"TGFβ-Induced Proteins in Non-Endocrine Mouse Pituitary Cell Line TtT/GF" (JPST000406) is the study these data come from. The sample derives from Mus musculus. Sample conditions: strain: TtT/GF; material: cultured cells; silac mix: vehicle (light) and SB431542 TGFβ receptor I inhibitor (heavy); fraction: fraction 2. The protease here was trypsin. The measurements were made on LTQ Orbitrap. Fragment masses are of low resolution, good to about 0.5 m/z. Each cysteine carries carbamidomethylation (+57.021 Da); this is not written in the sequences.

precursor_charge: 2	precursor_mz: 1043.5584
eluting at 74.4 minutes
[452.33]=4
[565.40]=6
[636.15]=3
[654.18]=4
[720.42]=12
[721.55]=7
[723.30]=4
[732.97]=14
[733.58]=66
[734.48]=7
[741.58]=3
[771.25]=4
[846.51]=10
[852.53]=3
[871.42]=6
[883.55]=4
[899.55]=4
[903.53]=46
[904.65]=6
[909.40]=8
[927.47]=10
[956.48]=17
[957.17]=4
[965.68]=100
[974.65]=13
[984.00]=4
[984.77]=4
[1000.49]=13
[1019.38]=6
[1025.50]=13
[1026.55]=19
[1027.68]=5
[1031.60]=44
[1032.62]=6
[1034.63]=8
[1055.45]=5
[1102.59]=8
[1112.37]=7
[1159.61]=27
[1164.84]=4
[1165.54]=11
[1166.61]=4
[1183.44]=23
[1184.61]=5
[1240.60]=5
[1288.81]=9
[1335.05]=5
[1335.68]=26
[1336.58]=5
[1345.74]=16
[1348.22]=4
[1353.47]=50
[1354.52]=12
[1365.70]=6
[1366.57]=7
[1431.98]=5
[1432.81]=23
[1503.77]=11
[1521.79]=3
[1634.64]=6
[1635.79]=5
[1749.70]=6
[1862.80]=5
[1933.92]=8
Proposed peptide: GVPESLASGEGAGAGLPALDLAK[+6.0201]
Certainty: confident
PTMs: a heavy SILAC label on K23 | Molecular formula: C84[13C]6H150N24O32 | Share of listed intensity explained: 78% | Bonds covered: 18 of 22 | Organism: Mus musculus | Measured neutral mass: 2085.102 Da | Residues whose order the peaks leave open: G1-V2, P3-E4, S5-L6, P17-A18
Fragment annotation:
654.18: b7+
723.30: b8-H2O+
733.58: y7+
734.48: y7+ isotope
741.58: b8+
846.51: y8+
852.53: y19++
899.55: a10+
903.53: y9+
904.65: y9+ isotope
909.40: b10-H2O+
927.47: b10+
965.68: y21++
974.65: y10+
1031.60: y11+
1032.62: y11+ isotope
1034.63: parent-H2O++
1055.45: b12+
1102.59: y12+
1112.37: b13+
1159.61: y13+
1165.54: b14-H2O+
1166.61: b14-H2O+ isotope
1183.44: b14+
1184.61: b14+ isotope
1240.60: b15+
1288.81: y14+
1335.68: b16-H2O+
1336.58: b16-H2O+ isotope
1345.74: y15+
1353.47: b16+
1354.52: b16+ isotope
1432.81: y16+
1503.77: y17+
1521.79: b18+
1634.64: b19+
1635.79: b19+ isotope
1749.70: b20+
1862.80: b21+
1933.92: b22+